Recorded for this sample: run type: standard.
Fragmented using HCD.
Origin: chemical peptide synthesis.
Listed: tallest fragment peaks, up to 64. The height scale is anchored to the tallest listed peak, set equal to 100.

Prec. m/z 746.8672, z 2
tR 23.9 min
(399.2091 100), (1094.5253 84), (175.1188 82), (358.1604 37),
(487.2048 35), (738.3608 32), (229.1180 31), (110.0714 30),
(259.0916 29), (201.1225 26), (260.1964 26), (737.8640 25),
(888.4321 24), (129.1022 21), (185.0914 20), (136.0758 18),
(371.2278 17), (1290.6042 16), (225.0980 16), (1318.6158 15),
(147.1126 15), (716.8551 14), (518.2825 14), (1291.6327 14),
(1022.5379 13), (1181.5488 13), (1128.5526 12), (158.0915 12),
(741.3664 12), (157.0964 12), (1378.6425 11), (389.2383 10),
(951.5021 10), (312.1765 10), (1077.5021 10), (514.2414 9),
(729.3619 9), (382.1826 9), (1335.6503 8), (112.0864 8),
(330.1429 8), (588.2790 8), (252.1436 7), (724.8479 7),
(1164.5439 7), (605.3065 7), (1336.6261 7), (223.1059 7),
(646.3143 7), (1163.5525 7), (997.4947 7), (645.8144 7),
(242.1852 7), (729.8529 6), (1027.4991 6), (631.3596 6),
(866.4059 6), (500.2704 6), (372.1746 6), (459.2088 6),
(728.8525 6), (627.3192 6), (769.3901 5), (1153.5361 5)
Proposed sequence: PSYTRFNLDSHR
ID confidence: 99%
Monoisotopic mass: 1491.7219 Da
Matched intensity: 66%
Backbone bonds with an ion: 8 of 11
Marked peaks:
- immonium H, 110.0714
- immonium R-NH3, 112.0864
- immonium Y, 136.0758
- a2, 157.0964
- y1-NH3, 158.0915
- y1, 175.1188
- b2, 185.0914
- LD-CO internal, 201.1225
- SH internal, 225.0980
- LD internal, 229.1180
- y2, 312.1765
- b3-H2O, 330.1429
- y3-NH3, 382.1826
- y3, 399.2091
- y4, 514.2414
- b5-NH3, 588.2790
- b5, 605.3065
- y5, 627.3192
- y10-H2O²⁺, 645.8144
- y10-NH3²⁺, 646.3143
- p-H2O²⁺, 737.8640
- p-NH3²⁺, 738.3608
- y6, 741.3664
- b7, 866.4059
- y7, 888.4321
- y8-NH3, 1027.4991
- b9-NH3, 1077.5021
- b9, 1094.5253
- y9-NH3, 1128.5526
- b10-H2O, 1163.5525
- b10-NH3, 1164.5439
- b10, 1181.5488
- y10-NH3, 1291.6327
- b11, 1318.6158
- y11-NH3, 1378.6425